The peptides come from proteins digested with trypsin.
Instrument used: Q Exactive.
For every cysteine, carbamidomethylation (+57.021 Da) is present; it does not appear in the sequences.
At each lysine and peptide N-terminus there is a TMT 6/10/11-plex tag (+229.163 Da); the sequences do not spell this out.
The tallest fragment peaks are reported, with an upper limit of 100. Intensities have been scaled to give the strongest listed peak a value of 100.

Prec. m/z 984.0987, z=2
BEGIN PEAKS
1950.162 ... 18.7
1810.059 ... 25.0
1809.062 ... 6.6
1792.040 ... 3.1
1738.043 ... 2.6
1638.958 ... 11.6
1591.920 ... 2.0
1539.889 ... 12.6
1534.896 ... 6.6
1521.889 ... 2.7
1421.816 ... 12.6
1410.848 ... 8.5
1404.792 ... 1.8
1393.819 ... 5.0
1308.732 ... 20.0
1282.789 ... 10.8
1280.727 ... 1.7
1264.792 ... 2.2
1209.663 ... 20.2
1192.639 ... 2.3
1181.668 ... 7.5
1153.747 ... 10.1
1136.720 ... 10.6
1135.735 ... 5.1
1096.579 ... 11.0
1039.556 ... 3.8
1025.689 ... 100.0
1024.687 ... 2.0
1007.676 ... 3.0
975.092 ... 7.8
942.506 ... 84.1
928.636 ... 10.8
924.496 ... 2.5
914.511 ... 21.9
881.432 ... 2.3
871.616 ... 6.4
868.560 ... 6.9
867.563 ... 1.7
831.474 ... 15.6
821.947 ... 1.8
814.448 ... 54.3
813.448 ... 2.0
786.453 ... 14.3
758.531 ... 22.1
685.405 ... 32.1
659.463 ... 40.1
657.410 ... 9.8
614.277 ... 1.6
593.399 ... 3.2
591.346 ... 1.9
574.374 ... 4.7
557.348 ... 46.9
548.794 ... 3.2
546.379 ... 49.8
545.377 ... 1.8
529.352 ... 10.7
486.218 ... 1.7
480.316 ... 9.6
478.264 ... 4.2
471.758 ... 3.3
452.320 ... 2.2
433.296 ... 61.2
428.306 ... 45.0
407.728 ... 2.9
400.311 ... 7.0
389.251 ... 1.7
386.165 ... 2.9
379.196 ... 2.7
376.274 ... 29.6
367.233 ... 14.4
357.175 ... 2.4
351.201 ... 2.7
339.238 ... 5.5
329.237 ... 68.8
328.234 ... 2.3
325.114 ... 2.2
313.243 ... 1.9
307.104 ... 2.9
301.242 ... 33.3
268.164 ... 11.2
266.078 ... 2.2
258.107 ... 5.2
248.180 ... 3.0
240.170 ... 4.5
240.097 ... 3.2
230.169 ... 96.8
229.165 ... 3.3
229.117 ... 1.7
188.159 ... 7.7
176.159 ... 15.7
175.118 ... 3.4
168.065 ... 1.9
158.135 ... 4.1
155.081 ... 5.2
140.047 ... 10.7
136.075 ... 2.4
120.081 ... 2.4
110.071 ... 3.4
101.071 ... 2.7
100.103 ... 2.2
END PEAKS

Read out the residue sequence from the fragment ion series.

The neutral mass calculated from the precursor m/z 984.0987 and charge 2+ is 1966.183 Da.

y ladder, starting at 19.018 for water plus a proton, read from the C-terminus:
y1 376.274: +357.256 = K(+229.16)
y2 433.296: +57.022 = G
y3 546.379: +113.083 = L/I
y4 659.463: +113.084 = L/I
y5 758.531: +99.068 = V
y6 871.616: +113.085 = L/I
y7 928.636: +57.020 = G
y8 1025.689: +97.053 = P
y9 1153.747: +128.058 = Q
y10 1282.789: +129.042 = E
y11 1410.848: +128.059 = Q
y12 1539.889: +129.041 = E
y13 1638.958: +99.069 = V
Gap from the last y ion to MH+: 328.23 = V with the terminal +229.16

b fragments, read from the N-terminus, starting with one proton (1.007):
b1 329.237: +328.230 = V with the terminal +229.16
b2 428.306: +99.069 = V
b3 557.348: +129.042 = E
b4 685.405: +128.057 = Q
b5 814.448: +129.043 = E
b6 942.506: +128.058 = Q
b7 1039.556: +97.050 = P
b8 1096.579: +57.023 = G
b9 1209.663: +113.084 = L/I
b10 1308.732: +99.069 = V
b11 1421.816: +113.084 = L/I
b12 1534.896: +113.080 = L/I
b13 1591.920: +57.024 = G
From the last b ion to the whole peptide (MH+ - H2O): 357.26 = K(+229.16)

Spectrum assigned to VVEQEQPGLVILGK (calc. 1966.187 Da). The steps do not tell L from I, so the letters chosen there are not shown by the ladders.

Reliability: 0.99
Ion assignments:
  376.274 y_1
  433.296 y_2
  546.379 y_3
  659.463 y_4
  758.531 y_5
  871.616 y_6
  928.636 y_7
  1025.689 y_8
  1153.747 y_9
  1282.789 y_10
  1410.848 y_11
  1539.889 y_12
  1638.958 y_13
  329.237 b_1
  428.306 b_2
  557.348 b_3
  685.405 b_4
  814.448 b_5
  942.506 b_6
  1039.556 b_7
  1096.579 b_8
  1209.663 b_9
  1308.732 b_10
  1421.816 b_11
  1534.896 b_12
  1591.920 b_13
  1136.720 y_9-NH3
  1393.819 y_11-NH3
  1521.889 y_12-H2O
  924.496 b_6-H2O
  1192.639 b_9-NH3
  1404.792 b_11-NH3
  301.242 a_1
  400.311 a_2
  529.352 a_3
  657.410 a_4
  786.453 a_5
  914.511 a_6
  1181.668 a_9
  975.092 precursor-H2O²⁺
  155.081 internal PG
  229.117 internal VE
  240.097 internal EQ-H2O
  258.107 internal EQ
  268.164 internal PGL
  357.175 internal VEQ
  367.233 internal PGLV
  386.165 internal QEQ
  480.316 internal PGLVI
  486.218 internal VEQE
  593.399 internal PGLVIL
  101.071 imm. Q
  230.169 cleaved tag